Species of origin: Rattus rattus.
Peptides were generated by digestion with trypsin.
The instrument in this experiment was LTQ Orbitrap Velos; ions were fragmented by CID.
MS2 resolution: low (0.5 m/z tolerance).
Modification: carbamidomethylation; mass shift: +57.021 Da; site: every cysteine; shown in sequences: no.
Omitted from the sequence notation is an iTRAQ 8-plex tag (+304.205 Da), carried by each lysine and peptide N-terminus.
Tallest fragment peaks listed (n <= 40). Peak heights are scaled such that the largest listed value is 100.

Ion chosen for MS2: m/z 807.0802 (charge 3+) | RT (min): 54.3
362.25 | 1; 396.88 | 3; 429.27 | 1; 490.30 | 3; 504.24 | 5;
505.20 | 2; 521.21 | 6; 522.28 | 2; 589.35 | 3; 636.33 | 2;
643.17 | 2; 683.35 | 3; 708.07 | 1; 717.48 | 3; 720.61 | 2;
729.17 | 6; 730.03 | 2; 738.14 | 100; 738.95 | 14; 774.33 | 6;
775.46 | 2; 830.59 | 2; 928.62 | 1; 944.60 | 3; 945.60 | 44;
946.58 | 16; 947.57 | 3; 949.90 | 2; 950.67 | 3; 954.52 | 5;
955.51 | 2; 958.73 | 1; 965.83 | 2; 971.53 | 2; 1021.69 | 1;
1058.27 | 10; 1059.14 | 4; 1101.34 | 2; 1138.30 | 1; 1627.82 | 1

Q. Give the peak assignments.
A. 738.14 (y11++), 945.60 (b6), 946.58 (b6 13C), 774.33 (y5-H2O), 521.21 (y3), 504.24 (y3-NH3), 717.48 (b4), 490.30 (b2), 396.88 (y5++), 589.35 (b3), 636.33 (y4), 949.90 (b14++), 830.59 (b5), 522.28 (y3 13C), 505.20 (y3-NH3 13C), 775.46 (y5-H2O 13C), 362.25 (b1), 1627.82 (b12)

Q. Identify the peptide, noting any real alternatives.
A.
* GQVQLDPQTLQDRDW[+31.9898]QR [90%]

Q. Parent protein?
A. Breakpoint cluster region protein (Bcr, F1LXF1, Rattus norvegicus), residues 1000 to 1016.

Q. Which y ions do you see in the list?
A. y3, y4, y5 and y11.

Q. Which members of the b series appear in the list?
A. b1, b2, b3, b4, b5, b6, b12 and b14.